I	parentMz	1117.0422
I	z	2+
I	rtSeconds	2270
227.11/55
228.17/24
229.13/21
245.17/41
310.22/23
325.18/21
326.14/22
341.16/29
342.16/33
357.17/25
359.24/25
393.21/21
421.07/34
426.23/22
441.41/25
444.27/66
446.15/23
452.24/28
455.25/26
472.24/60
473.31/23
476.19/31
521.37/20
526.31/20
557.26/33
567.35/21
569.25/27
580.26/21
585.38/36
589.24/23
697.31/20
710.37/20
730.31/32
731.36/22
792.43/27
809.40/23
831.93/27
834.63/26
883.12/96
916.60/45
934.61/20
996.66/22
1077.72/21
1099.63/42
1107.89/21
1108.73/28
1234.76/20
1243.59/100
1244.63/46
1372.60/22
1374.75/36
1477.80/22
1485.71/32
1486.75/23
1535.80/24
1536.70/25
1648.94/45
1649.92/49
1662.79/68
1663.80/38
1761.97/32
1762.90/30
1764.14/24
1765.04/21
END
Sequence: M[Oxidation]PNIIYLEPTESVYDAAYK
Match confidence: 0.98
Precursor mass error: +1.7 ppm
Intensity explained: 45%
Peak assignments:
- y11, 1243.59
- a4, 444.27
- b4, 472.24
- b2-H2O, 227.11
- y14 iso1, 1649.92
- y11 iso1, 1244.63
- y8, 916.60
- y14, 1648.94
- b2, 245.17
- b5, 585.38
- b3-NH3, 342.16
- y6, 730.31
- y13, 1485.71
- y15, 1761.97
- y15 iso1, 1762.90
- b3-H2O, 341.16
- y4, 452.24
- b4-NH3, 455.25
- b3, 359.24
- b4 iso1, 473.31
- y2, 310.22
- y12, 1372.60
- y5 or b5-H2O, 567.35
- precursor-H2O++, 1107.89

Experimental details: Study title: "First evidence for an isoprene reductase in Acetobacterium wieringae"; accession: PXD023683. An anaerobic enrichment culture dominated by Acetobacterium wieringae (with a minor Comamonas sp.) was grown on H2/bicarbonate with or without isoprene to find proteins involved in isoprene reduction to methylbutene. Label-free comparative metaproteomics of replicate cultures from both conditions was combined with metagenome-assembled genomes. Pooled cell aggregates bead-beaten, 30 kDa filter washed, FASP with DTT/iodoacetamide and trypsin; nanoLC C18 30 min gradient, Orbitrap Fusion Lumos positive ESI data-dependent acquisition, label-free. Sample conditions: organism: enrichment culture (Acetobacterium wieringae and Comamonas sp.); material: cells; medium: H2/bicarbonate minimal medium; treatment: no isoprene; time: 10 days. Digest: trypsin. Instrument: Orbitrap Fusion Lumos; fragmentation: HCD. Low-resolution MS/MS; allow 0.5 m/z on fragment masses.